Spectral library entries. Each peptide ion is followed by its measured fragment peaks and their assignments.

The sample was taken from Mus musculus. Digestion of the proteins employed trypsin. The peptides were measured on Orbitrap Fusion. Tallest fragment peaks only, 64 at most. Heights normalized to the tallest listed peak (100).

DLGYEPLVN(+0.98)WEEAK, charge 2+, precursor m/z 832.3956
[144.10, 16] [147.11, 3](y1) [159.09, 3](Imm-W) [175.12, 3] [183.15, 3](int. PL-CO) [185.16, 7](int. LV-CO) [193.10, 15](int. GY-CO) [200.10, 3] [200.14, 5](y2-H2O) [201.12, 23](a2)
[211.14, 4](int. PL) [213.16, 7](int. LV) [218.15, 4](y2) [221.09, 10](int. GY) [228.14, 3] [229.12, 17](b2) [261.12, 2] [278.11, 2] [286.14, 32](b3) [293.11, 5](int. YE)
[307.17, 10] [310.21, 3](int. PLV) [335.16, 7] [350.14, 6](int. GYE) [421.21, 10](a4) [449.20, 23](b4) [465.16, 4] [472.28, 4] [476.24, 3](y4) [491.22, 3]
[543.78, 12](y9^2) [550.25, 5](a5) [562.29, 3] [578.25, 5](b5) [662.32, 5](y5) [706.43, 3] [740.37, 3](int. PLVN(+0.98)WE) [759.33, 5](y6-H2O) [777.34, 15](y6) [815.47, 13]
[823.41, 2] [830.40, 3] [849.45, 4] [869.41, 6] [876.41, 14](y7) [877.43, 3](y7 13C) [878.44, 5] [904.97, 5] [913.98, 3] [940.44, 5]
[949.47, 5] [989.50, 5](y8) [1040.54, 7] [1062.56, 2] [1086.55, 100](y9) [1150.03, 6] [1195.64, 8] [1197.59, 10](y10-H2O) [1213.64, 4] [1215.59, 25](y10)
[1322.68, 6] [1378.65, 4](y11) [1398.73, 3] [1435.67, 12](y12)
Confidence: confident, 99%

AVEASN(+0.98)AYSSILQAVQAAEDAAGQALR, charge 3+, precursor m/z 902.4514
[171.11, 25](b2) [175.12, 19](y1) [200.10, 9](int. QA) [201.09, 5](int. EA) [228.13, 6](int. VQ) [242.15, 14](int. LQ) [288.20, 13](y2) [299.17, 9](int. QAV) [300.16, 20](b3) [313.19, 5](int. LQA)
[316.11, 4](int. AED) [359.24, 19](y3) [370.21, 5](int. AVQA) [371.19, 16](b4) [458.22, 10](b5) [487.30, 10](y4) [538.75, 8] [544.32, 64](y5) [591.80, 6](y12-H2O^2) [592.30, 7](y12-H2O^2 13C)
[604.30, 14] [615.36, 40](y6) [626.28, 10](b7-H2O) [644.29, 18](b7) [668.33, 6] [686.40, 39](y7) [692.36, 5] [694.85, 6] [703.85, 13] [753.38, 5]
[763.39, 7] [789.35, 5](b8-H2O) [801.42, 49](y8) [807.35, 12](b8) [878.42, 5] [912.46, 6](y9-H2O) [924.41, 5] [930.47, 62](y9) [932.46, 4] [949.47, 8]
[963.41, 6](b10-H2O) [965.45, 5] [1001.50, 100](y10) [1036.49, 8] [1037.49, 9] [1061.56, 7] [1072.54, 75](y11) [1076.49, 16](b11-H2O) [1094.50, 18](b11) [1107.53, 5]
[1182.59, 8](y12-H2O) [1183.58, 25](y12-NH3) [1189.57, 5](b12-H2O) [1200.60, 73](y12) [1207.59, 10](b12) [1299.67, 27](y13) [1317.63, 6] [1335.65, 11](b13) [1370.70, 17](y14) [1388.66, 6](b14-H2O)
[1406.68, 18](b14) [1498.76, 7](y15) [1499.76, 7](y15 13C) [1611.83, 6](y16)
Confidence: fairly confident, 95%